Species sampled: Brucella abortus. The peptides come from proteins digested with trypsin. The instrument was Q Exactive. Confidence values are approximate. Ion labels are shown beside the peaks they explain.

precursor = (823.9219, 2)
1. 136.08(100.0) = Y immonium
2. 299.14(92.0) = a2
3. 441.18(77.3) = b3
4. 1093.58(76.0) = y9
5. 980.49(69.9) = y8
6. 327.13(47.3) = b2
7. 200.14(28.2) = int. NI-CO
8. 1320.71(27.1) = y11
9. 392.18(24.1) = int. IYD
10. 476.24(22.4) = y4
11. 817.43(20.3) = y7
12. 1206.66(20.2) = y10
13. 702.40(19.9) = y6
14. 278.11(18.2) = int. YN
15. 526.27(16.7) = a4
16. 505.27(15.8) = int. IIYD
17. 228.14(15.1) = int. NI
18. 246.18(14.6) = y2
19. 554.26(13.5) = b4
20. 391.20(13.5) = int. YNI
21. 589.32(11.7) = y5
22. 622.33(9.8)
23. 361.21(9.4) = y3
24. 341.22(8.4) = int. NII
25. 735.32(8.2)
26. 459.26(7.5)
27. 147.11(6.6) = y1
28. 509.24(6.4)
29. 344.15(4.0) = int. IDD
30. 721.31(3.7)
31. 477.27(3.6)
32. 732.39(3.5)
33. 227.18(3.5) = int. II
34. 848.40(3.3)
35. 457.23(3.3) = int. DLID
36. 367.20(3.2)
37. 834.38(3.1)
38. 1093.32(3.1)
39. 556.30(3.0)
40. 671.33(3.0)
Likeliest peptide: YYNIIYDLIDDVK - firm, 99%
Elemental formula: C78H115N15O24; Theoretical neutral mass: 1645.8239 Da; Mass error: +3.2 ppm; Explained intensity: 93%; Organism: Brucella abortus